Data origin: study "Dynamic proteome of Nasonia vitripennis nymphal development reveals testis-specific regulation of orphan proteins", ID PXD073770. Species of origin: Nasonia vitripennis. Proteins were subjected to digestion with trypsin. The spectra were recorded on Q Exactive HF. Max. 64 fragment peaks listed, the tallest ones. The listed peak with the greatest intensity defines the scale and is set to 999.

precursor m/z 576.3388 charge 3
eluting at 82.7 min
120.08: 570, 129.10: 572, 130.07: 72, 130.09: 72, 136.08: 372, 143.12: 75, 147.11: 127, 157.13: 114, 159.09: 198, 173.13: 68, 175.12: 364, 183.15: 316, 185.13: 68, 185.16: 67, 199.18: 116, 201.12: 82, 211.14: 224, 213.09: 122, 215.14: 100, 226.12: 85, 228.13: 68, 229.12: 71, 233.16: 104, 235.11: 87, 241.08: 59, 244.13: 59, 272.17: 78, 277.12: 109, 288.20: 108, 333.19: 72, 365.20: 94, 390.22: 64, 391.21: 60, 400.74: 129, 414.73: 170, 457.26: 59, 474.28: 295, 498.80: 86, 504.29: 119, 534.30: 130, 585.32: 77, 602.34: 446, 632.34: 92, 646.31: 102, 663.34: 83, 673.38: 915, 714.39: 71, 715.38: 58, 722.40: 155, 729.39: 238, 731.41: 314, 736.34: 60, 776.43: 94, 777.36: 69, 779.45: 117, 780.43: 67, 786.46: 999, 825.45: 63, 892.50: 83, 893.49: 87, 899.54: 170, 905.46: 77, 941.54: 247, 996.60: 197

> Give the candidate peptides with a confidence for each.
LNKFEVPIIAQWIR (99%)

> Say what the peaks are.
120.08 [immonium F]; 157.13 [int(IA-CO)]; 159.09 [immonium W]; 175.12 [y1]; 183.15 [int(PI-CO)]; 185.13 [int(IA)]; 201.12 [int(EV-CO)]; 211.14 [int(PI)]; 228.13 [b2]; 229.12 [int(EV)]; 277.12 [int(FE)]; 288.20 [y2]; 414.73 [b7^2+]; 457.26 [y3-NH3]; 474.28 [y3]; 498.80 [y8^2+]; 585.32 [y4-NH3]; 602.34 [y4]; 632.34 [b5]; 673.38 [y5]; 731.41 [b6]; 786.46 [y6]; 899.54 [y7]; 941.54 [b8]; 996.60 [y8]

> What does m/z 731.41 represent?
The peak at m/z 731.41 is the ion b6, which here means the first 6 residues (LNKFEV), charge 1+.

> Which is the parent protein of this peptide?
Neurexin-4 (A0A7M7Q7P0), residues 137 to 150.

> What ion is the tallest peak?
The ion y6 accounts for m/z 786.46: the last 6 residues (IAQWIR), charge 1+.

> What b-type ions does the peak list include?
b2, b5, b6, b7 and b8.